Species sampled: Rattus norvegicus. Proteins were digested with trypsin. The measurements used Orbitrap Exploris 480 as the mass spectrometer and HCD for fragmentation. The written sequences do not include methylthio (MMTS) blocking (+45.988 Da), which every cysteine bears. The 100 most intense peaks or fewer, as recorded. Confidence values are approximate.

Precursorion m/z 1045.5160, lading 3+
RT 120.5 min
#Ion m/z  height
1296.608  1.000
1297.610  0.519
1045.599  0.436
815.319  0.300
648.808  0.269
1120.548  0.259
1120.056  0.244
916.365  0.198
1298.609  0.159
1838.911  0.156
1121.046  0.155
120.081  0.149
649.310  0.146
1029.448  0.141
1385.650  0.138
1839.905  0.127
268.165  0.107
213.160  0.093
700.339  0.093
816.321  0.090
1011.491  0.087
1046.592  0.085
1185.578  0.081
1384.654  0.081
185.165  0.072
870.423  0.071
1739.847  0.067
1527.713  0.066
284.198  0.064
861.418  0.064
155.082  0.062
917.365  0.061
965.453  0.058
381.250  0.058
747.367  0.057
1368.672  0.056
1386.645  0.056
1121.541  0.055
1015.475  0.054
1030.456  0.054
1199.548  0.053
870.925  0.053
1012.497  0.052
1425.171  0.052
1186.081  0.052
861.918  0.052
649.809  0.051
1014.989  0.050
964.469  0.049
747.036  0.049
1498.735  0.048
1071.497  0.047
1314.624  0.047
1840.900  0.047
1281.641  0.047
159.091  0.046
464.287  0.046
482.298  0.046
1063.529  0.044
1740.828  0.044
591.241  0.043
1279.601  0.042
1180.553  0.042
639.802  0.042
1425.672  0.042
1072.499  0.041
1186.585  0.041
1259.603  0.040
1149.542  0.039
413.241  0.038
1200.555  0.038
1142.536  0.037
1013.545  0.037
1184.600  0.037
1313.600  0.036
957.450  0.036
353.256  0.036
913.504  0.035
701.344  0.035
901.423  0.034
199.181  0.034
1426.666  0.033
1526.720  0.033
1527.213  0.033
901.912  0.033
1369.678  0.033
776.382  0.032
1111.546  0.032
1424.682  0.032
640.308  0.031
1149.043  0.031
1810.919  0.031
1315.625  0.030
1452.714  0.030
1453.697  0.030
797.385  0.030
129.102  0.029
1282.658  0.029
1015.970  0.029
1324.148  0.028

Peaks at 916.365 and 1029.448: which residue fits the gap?
Delta = 113.083; match: leucine or isoleucine (L/I) (residue mass 113.084).

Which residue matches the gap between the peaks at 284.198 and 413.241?
Gap: 129.043 | Match: glutamate (E) | Residue mass: 129.043

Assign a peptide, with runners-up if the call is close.
VLAEFDTPGHTLSWGAGVPGLLTPCYSGSR
ID confidence: 99%

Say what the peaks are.
120.081 (imm. F), 155.082 (internal PG), 159.091 (imm. W), 185.165 (a2), 213.160 (b2), 268.165 (internal PGL), 284.198 (b3), 381.250 (internal PGLL), 413.241 (b4), 482.298 (internal PGLLT), 639.802 (y12-H2O(2+)), 640.308 (y12-H2O(2+) M+1), 648.808 (y12(2+)), 649.310 (y12(2+) M+1), 649.809 (y12(2+) M+2), 776.382 (b7), 797.385 (b15-H2O(2+)), 815.319 (y7), 816.321 (y7 M+1), 861.418 (b17-H2O(2+)), 861.918 (b17-H2O(2+) M+1), 870.423 (b17(2+)), 870.925 (b17(2+) M+1), 916.365 (y8), 917.365 (y8 M+1), 1029.448 (y9), 1030.456 (y9 M+1), 1142.536 (y10), 1199.548 (y11), 1200.555 (y11 M+1), 1279.601 (y12-NH3), 1281.641 (b12), 1296.608 (y12), 1297.610 (y12 M+1), 1298.609 (y12 M+2), 1368.672 (b13), 1369.678 (b13 M+1), 1452.714 (y14), 1739.847 (b17), 1810.919 (a18), 1838.911 (b18), 1839.905 (b18 M+1), 1840.900 (b18 M+2)

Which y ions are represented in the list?
y7, y8, y9, y10, y11, y12 and y14.

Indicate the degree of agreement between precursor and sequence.
The computed m/z is 1045.5073; the error is therefore +8.3 ppm.